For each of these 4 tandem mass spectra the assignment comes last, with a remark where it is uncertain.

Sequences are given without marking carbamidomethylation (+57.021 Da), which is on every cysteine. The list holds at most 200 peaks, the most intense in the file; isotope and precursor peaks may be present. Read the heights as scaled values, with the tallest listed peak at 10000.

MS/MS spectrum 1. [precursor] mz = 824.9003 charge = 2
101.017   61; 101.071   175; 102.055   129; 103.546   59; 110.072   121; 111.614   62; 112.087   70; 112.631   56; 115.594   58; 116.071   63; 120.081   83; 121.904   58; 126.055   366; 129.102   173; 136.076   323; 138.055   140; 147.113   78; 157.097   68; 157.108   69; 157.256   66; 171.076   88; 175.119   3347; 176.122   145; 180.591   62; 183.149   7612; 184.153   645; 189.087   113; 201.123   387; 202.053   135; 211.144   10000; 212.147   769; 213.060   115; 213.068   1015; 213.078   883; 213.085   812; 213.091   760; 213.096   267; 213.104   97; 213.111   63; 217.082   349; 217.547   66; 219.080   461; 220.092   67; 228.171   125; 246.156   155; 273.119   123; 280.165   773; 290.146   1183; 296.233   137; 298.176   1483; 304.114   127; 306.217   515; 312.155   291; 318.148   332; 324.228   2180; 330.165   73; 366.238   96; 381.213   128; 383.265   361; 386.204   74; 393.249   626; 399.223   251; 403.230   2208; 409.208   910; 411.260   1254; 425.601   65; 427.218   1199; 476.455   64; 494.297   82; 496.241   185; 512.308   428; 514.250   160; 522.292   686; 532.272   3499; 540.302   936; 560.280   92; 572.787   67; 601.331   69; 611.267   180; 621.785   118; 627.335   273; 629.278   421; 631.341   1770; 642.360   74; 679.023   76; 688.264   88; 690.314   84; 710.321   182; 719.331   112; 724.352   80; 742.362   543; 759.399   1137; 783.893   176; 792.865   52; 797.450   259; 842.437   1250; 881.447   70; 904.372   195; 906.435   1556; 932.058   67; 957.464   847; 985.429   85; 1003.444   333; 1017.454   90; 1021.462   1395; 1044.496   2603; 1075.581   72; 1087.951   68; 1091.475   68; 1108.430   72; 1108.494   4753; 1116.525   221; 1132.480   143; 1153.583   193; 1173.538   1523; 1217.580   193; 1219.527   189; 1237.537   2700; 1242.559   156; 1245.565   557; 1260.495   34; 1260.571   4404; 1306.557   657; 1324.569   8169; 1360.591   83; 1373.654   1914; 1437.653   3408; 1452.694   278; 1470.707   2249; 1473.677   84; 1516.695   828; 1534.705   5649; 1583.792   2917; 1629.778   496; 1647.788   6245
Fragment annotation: 175.119 y1 +R; 290.146 y2 +D; 403.230 y3 +L; 532.272 y4 +E; 631.341 y5 +V; 759.399 y6 +Q; 906.435 y7 +M[+15.9949]; 1021.462 y8 +D; 1108.494 y9 +S; 1237.537 y10 +E; 1324.569 y11 +S; 1437.653 y12 +L; 719.331 y12++; 1534.705 y13 +P; 211.144 b2 +LP; 324.228 b3 +L; 411.260 b4 +S; 540.302 b5 +E; 627.335 b6 +S; 742.362 b7 +D; 1017.454 b9 +M[+15.9949]Q; 1116.525 b10 +V; 1245.565 b11 +E; 1473.677 b13 +LD; 157.108 y1-H2O; 273.119 y2-NH3; 386.204 y3-NH3; 842.437 y7-CH4SO; 957.464 y8-CH4SO; 1003.444 y8-H2O; 1044.496 y9-CH4SO; 1091.475 y9-NH3; 1173.538 y10-CH4SO; 1219.527 y10-H2O; 1260.571 y11-CH4SO; 1306.557 y11-H2O; 1373.654 y12-CH4SO; 710.321 y12-H2O++; 1470.707 y13-CH4SO; 1516.695 y13-H2O; 306.217 b3-H2O; 393.249 b4-H2O; 522.292 b5-H2O; 724.352 b7-H2O; 183.149 a2; 296.233 a3; 383.265 a4; 512.308 a5; 1217.580 a11; 1647.788 parent; 189.087 internal-SE-CO; 201.123 internal-LS; 217.082 internal-SE; 280.165 internal-PLS-H2O; 298.176 internal-PLS; 304.114 internal-SES; 312.155 internal-LSE-H2O; 330.165 internal-LSE; 427.218 internal-PLSE; 514.250 internal-PLSES; 629.278 internal-PLSESD; 101.071 imm Q; 102.055 imm E; 112.087 imm R-NH3; 176.122 y1 isotope; 184.153 a2 isotope; 212.147 b2 isotope
Proposed peptide: LPLSESDM[+15.9949]QVELDR with an M+1 precursor
Est. probability: 0.99
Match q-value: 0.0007
Order not shown by the fragments: none

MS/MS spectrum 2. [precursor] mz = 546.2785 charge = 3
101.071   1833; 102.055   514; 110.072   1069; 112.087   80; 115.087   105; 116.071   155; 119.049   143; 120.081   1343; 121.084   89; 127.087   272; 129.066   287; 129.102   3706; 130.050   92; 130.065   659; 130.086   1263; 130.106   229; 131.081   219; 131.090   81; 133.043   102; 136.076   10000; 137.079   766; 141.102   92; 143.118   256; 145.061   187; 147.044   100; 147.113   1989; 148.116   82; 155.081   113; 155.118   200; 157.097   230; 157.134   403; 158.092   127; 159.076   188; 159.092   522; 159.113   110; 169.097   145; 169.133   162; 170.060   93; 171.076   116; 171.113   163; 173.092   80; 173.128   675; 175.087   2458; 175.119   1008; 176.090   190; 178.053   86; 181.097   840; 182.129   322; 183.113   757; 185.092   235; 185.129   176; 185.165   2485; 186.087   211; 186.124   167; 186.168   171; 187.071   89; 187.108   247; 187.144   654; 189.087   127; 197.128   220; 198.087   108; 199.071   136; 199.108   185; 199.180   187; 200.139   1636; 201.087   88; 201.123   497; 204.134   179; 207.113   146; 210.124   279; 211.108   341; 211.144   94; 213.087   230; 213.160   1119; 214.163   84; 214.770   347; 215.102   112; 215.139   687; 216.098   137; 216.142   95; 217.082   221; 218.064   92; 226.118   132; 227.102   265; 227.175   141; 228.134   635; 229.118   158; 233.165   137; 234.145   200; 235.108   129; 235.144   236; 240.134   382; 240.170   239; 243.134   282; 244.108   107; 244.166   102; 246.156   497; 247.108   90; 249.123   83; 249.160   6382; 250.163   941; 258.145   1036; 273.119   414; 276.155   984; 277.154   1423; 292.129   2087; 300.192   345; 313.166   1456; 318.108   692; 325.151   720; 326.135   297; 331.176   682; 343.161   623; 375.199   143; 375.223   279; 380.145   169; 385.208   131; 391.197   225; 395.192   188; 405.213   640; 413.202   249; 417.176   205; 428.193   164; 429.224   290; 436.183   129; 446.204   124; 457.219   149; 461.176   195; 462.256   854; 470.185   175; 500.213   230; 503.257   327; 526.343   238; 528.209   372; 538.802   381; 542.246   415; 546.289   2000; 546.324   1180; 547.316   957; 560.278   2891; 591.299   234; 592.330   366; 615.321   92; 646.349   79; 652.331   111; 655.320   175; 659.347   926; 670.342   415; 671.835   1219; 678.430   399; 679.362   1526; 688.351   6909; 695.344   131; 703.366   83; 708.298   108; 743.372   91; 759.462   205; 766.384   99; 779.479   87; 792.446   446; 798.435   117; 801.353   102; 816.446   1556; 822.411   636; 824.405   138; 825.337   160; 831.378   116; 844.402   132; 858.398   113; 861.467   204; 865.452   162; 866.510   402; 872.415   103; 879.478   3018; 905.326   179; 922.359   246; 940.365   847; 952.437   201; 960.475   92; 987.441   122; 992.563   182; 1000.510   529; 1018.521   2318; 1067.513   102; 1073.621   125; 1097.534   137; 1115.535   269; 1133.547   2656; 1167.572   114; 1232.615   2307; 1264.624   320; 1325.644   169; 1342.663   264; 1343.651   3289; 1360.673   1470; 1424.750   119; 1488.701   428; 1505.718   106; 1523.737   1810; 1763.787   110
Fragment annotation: 147.113 y1 +K; 276.155 y2 +E; 375.223 y3 +V; 462.256 y4 +S; 591.299 y5 +E; 688.351 y6 +P; 816.446 y7 +K; 1018.521 y8 +W[+15.9949]; 1133.547 y9 +D; 1232.615 y10 +V; 1360.673 y11 +Q; 1523.737 y12 +Y; 277.154 b2 +LY; 405.213 b3 +Q; 129.102 y1-H2O; 130.086 y1-NH3; 258.145 y2-H2O; 670.342 y6-H2O; 798.435 y7-H2O; 1000.510 y8-H2O; 1115.535 y9-H2O; 1342.663 y11-H2O; 671.835 y11-H2O++; 1505.718 y12-H2O; 1343.651 b11-H2O; 249.160 a2; 159.113 internal-SV-CO; 169.097 internal-SV-H2O; 187.108 internal-SV; 189.087 internal-ES-CO; 199.071 internal-ES-H2O; 199.108 internal-PE-CO; 200.139 internal-QV-CO; 201.123 internal-VE-CO; 211.108 internal-VE-H2O; 215.102 internal-VD; 217.082 internal-ES; 227.102 internal-PE; 228.134 internal-QV; 229.118 internal-VE; 292.129 internal-YQ; 318.108 internal-DW[+15.9949]; 331.176 internal-W[+15.9949]K; 343.161 internal-QVD; 391.197 internal-YQV; 413.202 internal-PESV; 417.176 internal-VDW[+15.9949]; 446.204 internal-DW[+15.9949]K; 542.246 internal-PESVE; 101.071 imm Q; 102.055 imm E; 136.076 imm Y; 159.092 imm W; 131.090 y1-NH3 isotope; 137.079 imm Y isotope; 148.116 y1 isotope; 250.163 a2 isotope
Proposed peptide: LYQVDW[+15.9949]KPESVEK
Est. probability: 0.90
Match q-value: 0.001
Order not shown by the fragments: none

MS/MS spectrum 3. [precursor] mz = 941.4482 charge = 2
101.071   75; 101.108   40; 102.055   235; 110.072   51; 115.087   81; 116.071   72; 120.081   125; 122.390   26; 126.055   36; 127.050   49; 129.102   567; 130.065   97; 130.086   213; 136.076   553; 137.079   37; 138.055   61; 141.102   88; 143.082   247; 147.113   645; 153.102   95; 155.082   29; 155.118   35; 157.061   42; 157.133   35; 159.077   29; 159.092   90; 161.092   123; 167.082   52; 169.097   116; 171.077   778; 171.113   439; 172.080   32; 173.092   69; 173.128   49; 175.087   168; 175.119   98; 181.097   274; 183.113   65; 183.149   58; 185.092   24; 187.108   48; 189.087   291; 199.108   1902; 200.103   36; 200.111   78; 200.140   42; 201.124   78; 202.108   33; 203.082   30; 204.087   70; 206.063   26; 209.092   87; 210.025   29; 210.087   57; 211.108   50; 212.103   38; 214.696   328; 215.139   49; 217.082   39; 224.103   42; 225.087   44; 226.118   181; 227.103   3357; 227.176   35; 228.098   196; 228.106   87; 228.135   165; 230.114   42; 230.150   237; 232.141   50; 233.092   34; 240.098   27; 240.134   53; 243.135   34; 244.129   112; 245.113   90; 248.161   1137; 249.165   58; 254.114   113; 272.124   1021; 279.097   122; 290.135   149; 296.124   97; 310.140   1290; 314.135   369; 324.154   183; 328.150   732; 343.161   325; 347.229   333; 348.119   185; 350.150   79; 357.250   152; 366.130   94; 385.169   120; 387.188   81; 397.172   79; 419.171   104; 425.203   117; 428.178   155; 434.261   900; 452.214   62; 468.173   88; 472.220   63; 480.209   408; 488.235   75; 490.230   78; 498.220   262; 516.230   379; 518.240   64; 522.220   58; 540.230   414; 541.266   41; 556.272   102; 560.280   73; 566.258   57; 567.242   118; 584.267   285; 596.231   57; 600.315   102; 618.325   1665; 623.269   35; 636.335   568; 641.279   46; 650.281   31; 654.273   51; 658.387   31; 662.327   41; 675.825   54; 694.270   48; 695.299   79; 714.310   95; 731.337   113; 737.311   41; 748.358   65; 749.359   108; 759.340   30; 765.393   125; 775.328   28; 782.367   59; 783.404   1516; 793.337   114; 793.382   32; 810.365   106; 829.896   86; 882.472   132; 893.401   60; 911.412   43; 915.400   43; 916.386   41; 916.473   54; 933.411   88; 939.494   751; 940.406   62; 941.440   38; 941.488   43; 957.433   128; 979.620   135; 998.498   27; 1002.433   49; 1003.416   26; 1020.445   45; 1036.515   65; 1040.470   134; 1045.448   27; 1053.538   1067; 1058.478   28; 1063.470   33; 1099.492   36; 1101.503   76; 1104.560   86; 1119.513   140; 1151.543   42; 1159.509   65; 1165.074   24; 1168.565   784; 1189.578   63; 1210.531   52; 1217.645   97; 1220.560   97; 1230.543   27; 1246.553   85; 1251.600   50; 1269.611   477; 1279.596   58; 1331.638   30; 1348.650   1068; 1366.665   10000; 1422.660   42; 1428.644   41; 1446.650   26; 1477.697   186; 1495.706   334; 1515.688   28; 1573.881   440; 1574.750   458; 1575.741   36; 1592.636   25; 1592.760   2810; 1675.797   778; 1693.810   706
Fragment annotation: 147.113 y1 +K; 248.161 y2 +T; 347.229 y3 +V; 434.261 y4 +S; 636.335 y5 +W[+15.9949]; 783.404 y6 +F; 882.472 y7 +V; 939.494 y8 +G; 1053.538 y9 +N; 1168.565 y10 +D; 1269.611 y11 +T; 1366.665 y12 +P; 1495.706 y13 +E; 748.358 y13++; 1592.760 y14 +P; 1693.810 y15 +T; 189.087 b2 +TS; 290.135 b3 +T; 387.188 b4 +P; 516.230 b5 +E; 1099.492 b11; 1246.553 b12 +F; 129.102 y1-H2O; 130.086 y1-NH3; 230.150 y2-H2O; 618.325 y5-H2O; 765.393 y6-H2O; 1036.515 y9-NH3; 1151.543 y10-NH3; 1251.600 y11-H2O; 1348.650 y12-H2O; 1477.697 y13-H2O; 1574.750 y14-H2O; 1675.797 y15-H2O; 171.077 b2-H2O; 272.124 b3-H2O; 498.220 b5-H2O; 161.092 a2; 488.235 a5; 169.097 internal-SV-H2O; 171.113 internal-TP-CO; 173.128 internal-VT-CO; 181.097 internal-TP-H2O; 183.113 internal-VT-H2O; 187.108 internal-SV; 199.108 internal-TP; 201.124 internal-VT; 209.092 internal-PE-H2O; 217.082 internal-TD; 227.103 internal-PE; 296.124 internal-PTD-H2O; 310.140 internal-TPE-H2O; 314.135 internal-PTD; 324.154 internal-PEP; 328.150 internal-TPE; 350.150 internal-FW[+15.9949]; 425.203 internal-TPEP; 428.178 internal-PTDN; 490.230 internal-W[+15.9949]SVT; 540.230 internal-PEPTD; 584.267 internal-PTDNGV; 654.273 internal-PEPTDN; 101.108 imm K; 102.055 imm E; 120.081 imm F; 159.092 imm W; 172.080 b2-H2O isotope; 200.111 internal-TP isotope; 228.106 internal-PE isotope; 249.165 y2 isotope; 1575.741 y14-H2O isotope
Proposed peptide: TSTPEPTDNGVFW[+15.9949]SVTK
Est. probability: 0.90
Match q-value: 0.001
Order not shown by the fragments: T1-S2

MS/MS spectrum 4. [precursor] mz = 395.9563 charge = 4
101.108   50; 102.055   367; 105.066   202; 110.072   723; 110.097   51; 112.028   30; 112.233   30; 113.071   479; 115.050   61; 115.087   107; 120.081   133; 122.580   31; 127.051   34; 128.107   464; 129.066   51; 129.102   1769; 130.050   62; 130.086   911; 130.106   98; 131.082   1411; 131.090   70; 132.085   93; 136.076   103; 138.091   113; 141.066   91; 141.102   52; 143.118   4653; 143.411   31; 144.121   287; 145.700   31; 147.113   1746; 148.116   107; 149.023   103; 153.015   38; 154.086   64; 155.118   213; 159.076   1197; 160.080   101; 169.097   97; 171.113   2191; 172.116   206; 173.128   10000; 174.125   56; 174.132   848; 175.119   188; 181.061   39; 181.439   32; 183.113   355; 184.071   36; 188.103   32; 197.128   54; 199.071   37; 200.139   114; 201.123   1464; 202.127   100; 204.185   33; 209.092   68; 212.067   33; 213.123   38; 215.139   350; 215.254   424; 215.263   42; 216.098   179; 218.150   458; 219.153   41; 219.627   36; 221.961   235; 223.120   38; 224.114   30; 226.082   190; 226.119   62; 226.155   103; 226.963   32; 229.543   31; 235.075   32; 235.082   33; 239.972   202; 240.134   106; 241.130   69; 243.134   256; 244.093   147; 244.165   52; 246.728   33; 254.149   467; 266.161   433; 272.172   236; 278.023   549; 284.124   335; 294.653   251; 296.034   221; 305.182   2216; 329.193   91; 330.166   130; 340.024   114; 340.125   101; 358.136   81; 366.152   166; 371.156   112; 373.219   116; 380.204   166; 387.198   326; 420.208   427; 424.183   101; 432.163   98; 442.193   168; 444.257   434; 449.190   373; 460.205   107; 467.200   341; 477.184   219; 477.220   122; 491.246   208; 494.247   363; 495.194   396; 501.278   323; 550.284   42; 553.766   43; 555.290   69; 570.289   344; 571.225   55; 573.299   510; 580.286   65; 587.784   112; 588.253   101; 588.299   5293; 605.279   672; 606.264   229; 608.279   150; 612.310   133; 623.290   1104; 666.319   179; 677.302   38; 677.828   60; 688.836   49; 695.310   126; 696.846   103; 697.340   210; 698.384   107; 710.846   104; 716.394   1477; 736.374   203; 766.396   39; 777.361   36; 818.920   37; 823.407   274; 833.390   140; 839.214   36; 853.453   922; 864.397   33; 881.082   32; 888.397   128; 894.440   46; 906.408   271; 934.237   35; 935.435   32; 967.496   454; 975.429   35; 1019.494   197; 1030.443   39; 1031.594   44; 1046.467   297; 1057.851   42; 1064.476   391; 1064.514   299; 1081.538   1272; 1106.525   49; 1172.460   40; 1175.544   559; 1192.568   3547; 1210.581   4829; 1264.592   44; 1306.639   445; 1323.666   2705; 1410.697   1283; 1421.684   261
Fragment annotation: 147.113 y1 +K; 218.150 y2 +A; 305.182 y3 +S; 420.208 y4 +D; 491.246 y5 +A; 588.299 y6 +P; 294.653 y6++; 716.394 y7 +K; 853.453 y8 +H; 967.496 y9 +N; 1081.538 y10 +N; 1210.581 y11 +E; 1323.666 y12 +I; 1410.697 y13 +S; 171.113 b2 +VA; 129.102 y1-H2O; 130.086 y1-NH3; 200.139 y2-H2O; 201.123 y2-NH3; 570.289 y6-H2O; 698.384 y7-H2O; 1064.514 y10-NH3; 1192.568 y11-H2O; 1306.639 y12-NH3; 696.846 y13-H2O++; 697.340 y13-NH3++; 240.134 b3-H2O; 143.118 a2; 131.082 internal-AS-CO; 141.066 internal-AS-H2O; 141.102 internal-PA-CO; 159.076 internal-AS; 169.097 internal-PA; 215.139 internal-IE-CO; 216.098 internal-EN-CO; 226.082 internal-EN-H2O; 226.155 internal-KP; 243.134 internal-IE; 244.093 internal-EN; 266.161 internal-HK; 284.124 internal-PAD; 330.166 internal-SIE; 340.125 internal-ENN-H2O; 358.136 internal-ENN; 366.152 internal-NNH; 371.156 internal-PADS; 380.204 internal-NHK; 442.193 internal-PADSA; 494.247 internal-NNHK; 495.194 internal-ENNH; 101.108 imm K; 102.055 imm E; 110.072 imm H; 130.106 y1-H2O isotope; 131.090 y1-NH3 isotope; 132.085 internal-AS-CO isotope; 144.121 a2 isotope; 148.116 y1 isotope; 160.080 internal-AS isotope; 172.116 b2 isotope; 202.127 y2-NH3 isotope; 219.153 y2 isotope
Proposed peptide: VASIENNHKPADSAK
Est. probability: 0.75
Other possibilities: something else (prob. 0.25)

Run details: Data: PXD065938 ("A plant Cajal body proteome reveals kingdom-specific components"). Sample from Nicotiana benthamiana. Protease used: trypsin. The peak lists were processed by MaxQuant, which moves fragments of known charge to their 1+ m/z.